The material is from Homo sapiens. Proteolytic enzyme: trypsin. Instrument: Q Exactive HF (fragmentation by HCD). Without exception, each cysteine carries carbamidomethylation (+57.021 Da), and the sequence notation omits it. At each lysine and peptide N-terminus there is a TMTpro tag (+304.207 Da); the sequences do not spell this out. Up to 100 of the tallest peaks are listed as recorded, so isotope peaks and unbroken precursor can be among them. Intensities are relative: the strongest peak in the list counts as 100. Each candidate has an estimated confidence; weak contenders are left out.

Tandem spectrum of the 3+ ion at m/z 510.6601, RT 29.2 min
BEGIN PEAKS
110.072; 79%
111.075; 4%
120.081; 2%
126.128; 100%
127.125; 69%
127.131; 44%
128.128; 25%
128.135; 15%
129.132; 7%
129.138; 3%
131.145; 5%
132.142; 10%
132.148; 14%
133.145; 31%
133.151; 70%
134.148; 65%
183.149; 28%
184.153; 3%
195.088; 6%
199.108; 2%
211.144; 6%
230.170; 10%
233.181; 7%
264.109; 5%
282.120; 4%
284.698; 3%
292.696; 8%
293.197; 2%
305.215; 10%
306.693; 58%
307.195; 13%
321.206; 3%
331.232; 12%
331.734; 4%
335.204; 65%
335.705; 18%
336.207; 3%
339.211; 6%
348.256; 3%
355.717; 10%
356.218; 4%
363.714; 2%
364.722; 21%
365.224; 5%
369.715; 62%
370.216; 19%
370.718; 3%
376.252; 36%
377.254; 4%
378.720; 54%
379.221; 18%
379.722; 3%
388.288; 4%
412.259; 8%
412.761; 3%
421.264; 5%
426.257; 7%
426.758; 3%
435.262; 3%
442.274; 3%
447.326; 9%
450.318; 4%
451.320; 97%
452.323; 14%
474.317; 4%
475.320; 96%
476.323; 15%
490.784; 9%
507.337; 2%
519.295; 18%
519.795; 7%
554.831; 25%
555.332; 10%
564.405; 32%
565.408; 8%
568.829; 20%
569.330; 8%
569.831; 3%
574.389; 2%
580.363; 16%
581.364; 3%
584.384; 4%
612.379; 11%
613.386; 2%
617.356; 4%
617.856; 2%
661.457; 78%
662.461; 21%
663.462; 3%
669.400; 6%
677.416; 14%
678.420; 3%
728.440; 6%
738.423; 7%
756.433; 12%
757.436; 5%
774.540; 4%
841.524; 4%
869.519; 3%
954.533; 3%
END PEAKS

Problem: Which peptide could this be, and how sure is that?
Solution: {"AVHGSLPIK": 0.99}

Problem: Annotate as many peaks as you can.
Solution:
451.320 → y1
564.405 → y2
661.457 → y3
331.232 → y3++
774.540 → y4
376.252 → b1
475.320 → b2
612.379 → b3
306.693 → b3++
669.400 → b4
335.204 → b4++
756.433 → b5
378.720 → b5++
869.519 → b6
435.262 → b6++
738.423 → b5-H2O
369.715 → b5-H2O++
426.257 → b6-H2O++
348.256 → a1
447.326 → a2
584.384 → a3
728.440 → a5
841.524 → a6
183.149 → internal LP-CO
195.088 → internal HG
211.144 → internal LP
264.109 → internal HGS-H2O
282.120 → internal HGS
110.072 → Imm-H
305.215 → cleaved tag
126.128 → reporter ion
127.125 → reporter ion
127.131 → reporter ion
128.128 → reporter ion
128.135 → reporter ion
129.132 → reporter ion
129.138 → reporter ion
131.145 → reporter ion
132.142 → reporter ion
132.148 → reporter ion
133.145 → reporter ion
133.151 → reporter ion
134.148 → reporter ion
111.075 → Imm-H isotope
184.153 → internal LP-CO isotope
307.195 → b3++ isotope
331.734 → y3++ isotope
335.705 → b4++ isotope
336.207 → b4++ 2nd isotope
370.216 → b5-H2O++ isotope
370.718 → b5-H2O++ 2nd isotope
377.254 → b1 isotope
379.221 → b5++ isotope
379.722 → b5++ 2nd isotope
426.758 → b6-H2O++ isotope
452.323 → y1 isotope
476.323 → b2 isotope
565.408 → y2 isotope
613.386 → b3 isotope
662.461 → y3 isotope
663.462 → y3 2nd isotope
757.436 → b5 isotope

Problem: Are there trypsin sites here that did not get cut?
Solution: No.

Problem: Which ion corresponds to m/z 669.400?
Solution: m/z 669.400, ion b4, the first 4 residues (AVHG), charge 1+.

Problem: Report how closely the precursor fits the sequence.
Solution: -0.1 ppm, based on a calculated m/z of 510.6602.